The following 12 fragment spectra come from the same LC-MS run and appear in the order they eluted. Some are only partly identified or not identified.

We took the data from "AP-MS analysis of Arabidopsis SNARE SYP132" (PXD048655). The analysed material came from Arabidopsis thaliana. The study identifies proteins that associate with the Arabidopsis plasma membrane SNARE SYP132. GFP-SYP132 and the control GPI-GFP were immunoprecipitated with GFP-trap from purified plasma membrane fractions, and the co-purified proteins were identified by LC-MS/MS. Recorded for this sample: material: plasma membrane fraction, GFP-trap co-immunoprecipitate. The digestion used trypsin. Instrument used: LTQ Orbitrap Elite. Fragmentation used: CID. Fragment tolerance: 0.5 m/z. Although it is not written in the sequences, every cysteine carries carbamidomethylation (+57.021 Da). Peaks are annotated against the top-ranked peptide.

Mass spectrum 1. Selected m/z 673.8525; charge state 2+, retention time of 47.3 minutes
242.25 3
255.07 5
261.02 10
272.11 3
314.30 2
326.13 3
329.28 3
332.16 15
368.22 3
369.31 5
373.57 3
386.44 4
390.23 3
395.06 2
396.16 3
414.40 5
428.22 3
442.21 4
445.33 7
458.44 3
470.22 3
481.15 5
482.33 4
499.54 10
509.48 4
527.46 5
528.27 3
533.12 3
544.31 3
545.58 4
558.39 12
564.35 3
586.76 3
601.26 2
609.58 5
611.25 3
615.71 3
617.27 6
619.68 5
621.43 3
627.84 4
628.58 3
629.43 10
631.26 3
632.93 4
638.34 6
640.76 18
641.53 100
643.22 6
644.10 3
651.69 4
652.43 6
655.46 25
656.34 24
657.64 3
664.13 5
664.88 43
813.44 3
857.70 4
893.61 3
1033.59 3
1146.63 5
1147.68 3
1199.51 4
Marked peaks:
ion	m/z
y12	1199.51
b4	445.33
y10-H2O^2+	499.54
b2 or y2	261.02
b3 or y3	332.16
precursor-H2O^2+	664.88
Interpretation: M[+15.9949]LALSLPSEGANK - about even

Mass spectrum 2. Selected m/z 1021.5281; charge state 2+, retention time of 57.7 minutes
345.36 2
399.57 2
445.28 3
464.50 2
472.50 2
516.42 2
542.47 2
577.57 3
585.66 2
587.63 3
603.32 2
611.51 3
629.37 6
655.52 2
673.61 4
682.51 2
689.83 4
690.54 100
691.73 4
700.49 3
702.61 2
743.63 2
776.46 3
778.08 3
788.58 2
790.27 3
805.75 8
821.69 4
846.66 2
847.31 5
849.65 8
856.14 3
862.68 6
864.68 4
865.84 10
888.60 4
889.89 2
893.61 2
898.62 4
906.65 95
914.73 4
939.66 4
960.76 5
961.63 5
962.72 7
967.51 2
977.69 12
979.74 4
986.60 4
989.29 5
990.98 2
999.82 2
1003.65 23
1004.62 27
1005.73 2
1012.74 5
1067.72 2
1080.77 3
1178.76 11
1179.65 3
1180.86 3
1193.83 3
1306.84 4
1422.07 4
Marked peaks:
ion	m/z
y8	849.65
y9 +I	962.72
y11 +SE	1178.76
y12 +K	1306.84
y15^2+ +GYD	821.69
y17^2+ +VS	914.73
b8	864.68
b10 +SE	1080.77
b11 +I	1193.83
b8-H2O	846.66
precursor-H2O^2+	1012.74
y11 iso1	1179.65
Interpretation: ITVSGYDKSEIGQFAATVR - highly likely
Bonds covered: 6 of 18
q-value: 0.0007
Order taken from the database: I1-T2, V3-S4, G5-D7, S9-E10, G12-R19

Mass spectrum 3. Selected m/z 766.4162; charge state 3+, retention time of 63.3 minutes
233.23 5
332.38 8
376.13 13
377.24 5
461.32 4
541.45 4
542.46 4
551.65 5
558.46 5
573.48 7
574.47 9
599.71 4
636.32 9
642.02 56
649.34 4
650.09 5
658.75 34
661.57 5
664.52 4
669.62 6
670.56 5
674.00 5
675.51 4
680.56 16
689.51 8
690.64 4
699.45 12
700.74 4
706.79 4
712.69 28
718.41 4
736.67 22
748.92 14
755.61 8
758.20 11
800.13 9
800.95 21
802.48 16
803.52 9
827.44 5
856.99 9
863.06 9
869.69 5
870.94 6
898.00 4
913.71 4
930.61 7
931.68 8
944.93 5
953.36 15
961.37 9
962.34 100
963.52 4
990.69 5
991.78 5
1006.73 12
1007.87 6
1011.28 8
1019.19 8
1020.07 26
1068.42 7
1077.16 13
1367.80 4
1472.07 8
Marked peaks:
ion	m/z
y3 +ANK	332.38
y4 +E	461.32
y5 +L	574.47
y6 +D	689.51
y7 +L	802.48
y8 +K	930.61
y14^2+	800.13
y17^2+ +PLI	961.37
b3 +YPD	376.13
b6 +PLI	699.45
b7 +K	827.44
b12	1367.80
b12-H2O^2+	675.51
a2	233.23
y18^2+ or b18^2+	1019.19
y6 iso1	690.64
y7 iso1	803.52
Interpretation: YPDPLIKPNDTIKLDLEANK - almost certain
Bonds covered: 9 of 19
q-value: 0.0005
Protein's organism: Arabidopsis thaliana
Order taken from the database: Y1-D3, P4-I6, P8-I12, A18-K20

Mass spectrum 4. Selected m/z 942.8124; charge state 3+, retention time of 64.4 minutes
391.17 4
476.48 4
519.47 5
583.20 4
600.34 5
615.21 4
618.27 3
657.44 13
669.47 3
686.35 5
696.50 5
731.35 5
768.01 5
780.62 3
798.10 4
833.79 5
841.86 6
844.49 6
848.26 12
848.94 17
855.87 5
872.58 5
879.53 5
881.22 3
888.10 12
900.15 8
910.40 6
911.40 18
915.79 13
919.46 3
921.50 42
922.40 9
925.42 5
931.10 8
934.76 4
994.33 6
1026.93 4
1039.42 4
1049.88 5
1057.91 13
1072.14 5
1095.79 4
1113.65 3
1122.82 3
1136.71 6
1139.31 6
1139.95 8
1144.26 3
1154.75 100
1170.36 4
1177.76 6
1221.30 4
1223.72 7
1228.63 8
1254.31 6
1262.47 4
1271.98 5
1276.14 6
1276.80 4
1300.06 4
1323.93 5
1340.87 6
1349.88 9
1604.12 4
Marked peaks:
ion	m/z
y4	476.48
y10	1177.76
y20^2+	1154.75
y22^2+ +SF	1271.98
y24^2+ +GV	1349.88
y24^3+	900.15
b5	519.47
b11	1223.72
b14^2+ +PVD	768.01
b23^2+	1276.14
y22^3+ or b8	848.26
Interpretation: KGVSFTIDCSKPVDDKIM[+15.9949]EIASLEK - almost certain
Bonds covered: 8 of 24
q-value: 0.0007
Order taken from the database: G2-V3, S4-F5, T6-K11, P12-D14, K16-A21, S22-L23, E24-K25

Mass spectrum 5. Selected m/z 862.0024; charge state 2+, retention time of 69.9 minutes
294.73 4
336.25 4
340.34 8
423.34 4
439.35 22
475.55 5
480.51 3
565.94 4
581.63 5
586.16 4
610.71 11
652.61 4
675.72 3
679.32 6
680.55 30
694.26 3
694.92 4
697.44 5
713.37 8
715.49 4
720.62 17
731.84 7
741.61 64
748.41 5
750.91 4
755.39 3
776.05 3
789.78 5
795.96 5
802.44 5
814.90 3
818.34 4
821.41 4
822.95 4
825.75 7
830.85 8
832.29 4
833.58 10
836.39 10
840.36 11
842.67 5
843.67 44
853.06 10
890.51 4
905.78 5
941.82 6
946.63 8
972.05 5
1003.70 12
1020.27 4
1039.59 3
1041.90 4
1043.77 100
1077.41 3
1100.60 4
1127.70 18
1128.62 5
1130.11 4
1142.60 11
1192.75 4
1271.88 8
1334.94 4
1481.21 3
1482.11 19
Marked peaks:
ion	m/z
y6	720.62
y7 +I	833.58
y8 +I	946.63
y9 +P	1043.77
y11 +EV	1271.88
y13 +PI	1482.11
y13^2+	741.61
b6	680.55
b9 +PII	1003.70
b12 +PFS	1334.94
a6	652.61
precursor-H2O^2+	853.06
Interpretation: LQPIEVPIIPFSELK - almost certain
Bonds covered: 7 of 14
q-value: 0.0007
Order taken from the database: L1-Q2, P3-I4, E5-V6, P10-S12, E13-K15

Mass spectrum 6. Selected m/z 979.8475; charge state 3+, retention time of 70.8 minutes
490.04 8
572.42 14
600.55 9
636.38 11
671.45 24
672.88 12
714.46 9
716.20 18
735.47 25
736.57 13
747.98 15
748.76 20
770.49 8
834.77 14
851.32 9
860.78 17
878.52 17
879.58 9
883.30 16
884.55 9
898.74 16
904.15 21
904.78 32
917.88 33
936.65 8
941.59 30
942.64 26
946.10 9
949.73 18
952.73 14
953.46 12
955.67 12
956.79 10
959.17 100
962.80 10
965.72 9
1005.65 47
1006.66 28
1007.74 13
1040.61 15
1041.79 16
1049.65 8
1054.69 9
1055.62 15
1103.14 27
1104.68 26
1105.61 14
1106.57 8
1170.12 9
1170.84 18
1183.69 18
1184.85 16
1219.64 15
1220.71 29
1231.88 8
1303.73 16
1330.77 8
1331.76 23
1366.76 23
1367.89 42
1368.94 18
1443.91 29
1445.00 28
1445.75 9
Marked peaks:
ion	m/z
y6	636.38
y7 +V	735.47
y10 +GNV	1005.65
y11 +V	1104.68
y12 +D	1219.64
y13 +F	1366.76
y14^2+ +K	747.98
b6	714.46
b8 +KI	955.67
b9 +V	1054.69
b10 +E	1183.69
b11 +F	1330.77
b12 +I	1443.91
b15^2+ +KFD	917.88
a5	572.42
y7 iso1	736.57
y10 iso1	1006.66
y11 iso1	1105.61
b10 iso1	1184.85
b12 iso1	1445.00
Interpretation: LDLEENKIVEFIKFDVGNVVM[+15.9949]VTGGR - almost certain
Bonds covered: 12 of 25
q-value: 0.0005
Order taken from the database: L1-N6, K7-I8, G17-V19, M21-R26

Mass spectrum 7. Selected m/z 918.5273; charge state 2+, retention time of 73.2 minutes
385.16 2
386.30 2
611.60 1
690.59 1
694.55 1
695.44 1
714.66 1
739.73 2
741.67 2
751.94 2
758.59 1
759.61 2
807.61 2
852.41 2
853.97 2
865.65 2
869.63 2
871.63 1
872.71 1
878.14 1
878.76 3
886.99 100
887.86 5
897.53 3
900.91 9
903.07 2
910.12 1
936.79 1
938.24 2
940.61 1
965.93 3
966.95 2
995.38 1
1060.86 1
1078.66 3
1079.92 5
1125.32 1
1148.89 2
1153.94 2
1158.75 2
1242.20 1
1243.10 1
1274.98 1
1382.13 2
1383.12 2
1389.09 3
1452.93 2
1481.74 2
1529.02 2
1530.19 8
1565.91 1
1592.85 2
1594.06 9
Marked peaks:
ion	m/z
b6	739.73
b7 +I	852.41
b8 +I	965.93
b9 +I	1078.66
b11 +YM[+15.9949]	1389.09
b8 iso1	966.95
Interpretation: RIDLIQIIIYM[+15.9949]GFPK - highly likely
Bonds covered: 5 of 14
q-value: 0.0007
Protein's organism: Arabidopsis thaliana
Order taken from the database: R1-Q6, Y10-M11, G12-K15

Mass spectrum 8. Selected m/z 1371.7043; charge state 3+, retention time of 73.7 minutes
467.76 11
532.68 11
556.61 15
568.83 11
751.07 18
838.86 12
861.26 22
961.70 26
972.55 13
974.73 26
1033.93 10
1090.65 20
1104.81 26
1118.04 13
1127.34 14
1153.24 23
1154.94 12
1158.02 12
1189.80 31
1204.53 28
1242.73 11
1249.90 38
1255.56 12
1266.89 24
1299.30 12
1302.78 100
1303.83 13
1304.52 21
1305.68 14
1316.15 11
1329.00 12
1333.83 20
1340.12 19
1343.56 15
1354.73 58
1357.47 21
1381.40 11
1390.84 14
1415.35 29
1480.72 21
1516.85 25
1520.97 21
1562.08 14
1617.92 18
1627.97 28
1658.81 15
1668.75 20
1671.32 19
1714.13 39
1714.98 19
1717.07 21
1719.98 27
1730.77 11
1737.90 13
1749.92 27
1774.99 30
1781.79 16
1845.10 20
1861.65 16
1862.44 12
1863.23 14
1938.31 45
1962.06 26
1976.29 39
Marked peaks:
ion	m/z
y8	961.70
y10 +DL	1189.80
y11 +L	1302.78
y14 +PEV	1627.97
y28^2+	1562.08
b10	1104.81
b19^2+	1033.93
y16-NH3	1845.10
b9-NH3	974.73
y11 iso1	1303.83
Interpretation: LGIRPFSYGLVVQSVYDNGSVFSPEVLDLTEDQLVEK - highly likely
Bonds covered: 7 of 36
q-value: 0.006
Order taken from the database: L1-G9, V11-G19, S20-S23, P24-V26, D28-L29, T30-K37

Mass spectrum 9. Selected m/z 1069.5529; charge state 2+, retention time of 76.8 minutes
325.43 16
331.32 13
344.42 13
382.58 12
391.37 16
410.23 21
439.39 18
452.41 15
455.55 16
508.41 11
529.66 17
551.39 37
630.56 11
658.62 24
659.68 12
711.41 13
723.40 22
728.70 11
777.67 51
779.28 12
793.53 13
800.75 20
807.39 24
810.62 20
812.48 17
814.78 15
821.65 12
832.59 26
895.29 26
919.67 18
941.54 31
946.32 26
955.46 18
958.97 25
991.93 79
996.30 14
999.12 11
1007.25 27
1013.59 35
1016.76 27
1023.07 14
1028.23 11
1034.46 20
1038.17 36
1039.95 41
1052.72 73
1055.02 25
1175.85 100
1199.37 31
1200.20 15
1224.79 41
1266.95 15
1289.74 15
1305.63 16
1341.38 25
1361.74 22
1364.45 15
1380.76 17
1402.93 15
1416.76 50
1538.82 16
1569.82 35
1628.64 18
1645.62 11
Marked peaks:
ion	m/z
y5	551.39
y7 +LI	777.67
y9 +LT	991.93
y11 +AL	1175.85
y14 +AGI	1416.76
b8	793.53
b11 +GIA	1034.46
b14 +LLT	1361.74
b9-H2O	832.59
Interpretation: SVSADDFAGIALLTLIGAEM[+15.9949]K - highly likely
Bonds covered: 7 of 20
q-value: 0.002
Order taken from the database: S1-F7, G9-I10, L13-T14, G17-K21

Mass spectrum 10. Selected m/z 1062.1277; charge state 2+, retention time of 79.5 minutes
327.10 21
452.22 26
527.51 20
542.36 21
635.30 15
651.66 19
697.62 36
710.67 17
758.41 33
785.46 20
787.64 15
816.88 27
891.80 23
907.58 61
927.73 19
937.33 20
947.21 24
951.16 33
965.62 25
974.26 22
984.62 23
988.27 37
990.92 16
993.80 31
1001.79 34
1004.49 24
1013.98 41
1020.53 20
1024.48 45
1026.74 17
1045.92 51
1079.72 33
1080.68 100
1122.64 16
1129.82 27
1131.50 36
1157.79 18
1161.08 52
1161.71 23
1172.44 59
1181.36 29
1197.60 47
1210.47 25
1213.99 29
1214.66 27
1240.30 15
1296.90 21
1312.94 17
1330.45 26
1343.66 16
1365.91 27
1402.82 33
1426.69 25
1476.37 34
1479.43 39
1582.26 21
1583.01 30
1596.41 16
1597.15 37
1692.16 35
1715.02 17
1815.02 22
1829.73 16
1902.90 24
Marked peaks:
ion	m/z
y5	527.51
y7 +AV	697.62
y15	1583.01
b3 +TQP	327.10
b13	1426.69
b15 +AV	1597.15
y13-NH3	1365.91
b9-H2O	907.58
b12-NH3	1296.90
b16-H2O	1692.16
a11	1157.79
Interpretation: TQPLTISAILM[+15.9949]QIAVLPIGK - about even

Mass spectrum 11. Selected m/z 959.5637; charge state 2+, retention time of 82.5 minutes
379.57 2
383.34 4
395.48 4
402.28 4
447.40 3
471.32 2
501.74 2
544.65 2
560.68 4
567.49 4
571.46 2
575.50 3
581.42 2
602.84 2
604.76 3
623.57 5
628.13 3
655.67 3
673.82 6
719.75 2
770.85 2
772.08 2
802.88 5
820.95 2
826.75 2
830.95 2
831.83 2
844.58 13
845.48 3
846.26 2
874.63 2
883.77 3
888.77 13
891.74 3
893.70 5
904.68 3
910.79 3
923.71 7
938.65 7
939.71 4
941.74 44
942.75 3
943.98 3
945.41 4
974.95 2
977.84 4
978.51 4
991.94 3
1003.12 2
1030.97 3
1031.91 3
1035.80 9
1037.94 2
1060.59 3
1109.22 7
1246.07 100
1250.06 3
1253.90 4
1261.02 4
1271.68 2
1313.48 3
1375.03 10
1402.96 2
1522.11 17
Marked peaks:
ion	m/z
y7	888.77
y8 +F	1035.80
y10 +PI	1246.07
y10^2+	623.57
y11 +E	1375.03
y12 +F	1522.11
b5	544.65
b8 +EPI	883.77
b9 +F	1030.97
b4-H2O	379.57
b6-H2O	655.67
Interpretation: LGLLFEPIFPILNLYR - highly likely
Bonds covered: 5 of 15
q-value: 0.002
Order taken from the database: L1-L4, P7-I8, P10-R16

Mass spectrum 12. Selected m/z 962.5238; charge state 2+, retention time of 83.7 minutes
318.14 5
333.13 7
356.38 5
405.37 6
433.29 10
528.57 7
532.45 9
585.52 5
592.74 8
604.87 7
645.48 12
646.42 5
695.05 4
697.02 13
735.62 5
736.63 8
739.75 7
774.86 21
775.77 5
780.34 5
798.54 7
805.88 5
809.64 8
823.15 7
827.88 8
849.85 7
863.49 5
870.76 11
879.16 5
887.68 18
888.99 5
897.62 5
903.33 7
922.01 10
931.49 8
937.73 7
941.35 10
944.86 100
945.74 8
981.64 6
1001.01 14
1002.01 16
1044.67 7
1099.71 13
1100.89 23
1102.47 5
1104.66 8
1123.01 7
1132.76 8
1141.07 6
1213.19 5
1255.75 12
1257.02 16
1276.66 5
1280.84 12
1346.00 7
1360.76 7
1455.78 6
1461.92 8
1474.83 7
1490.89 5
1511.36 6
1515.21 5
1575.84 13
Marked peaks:
ion	m/z
y4	433.29
y5 +V	532.45
y6 +L	645.48
y8 +LE	887.68
y10 +VL	1099.71
y12 +GV	1255.75
y8-NH3	870.76
b11-H2O	1132.76
y6 iso1	646.42
Interpretation: GDVYSFGVVLLELVTGQK - highly likely
Bonds covered: 6 of 17
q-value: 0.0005
Order taken from the database: G1-F6, G7-V8, V9-L10, L11-E12, T15-K18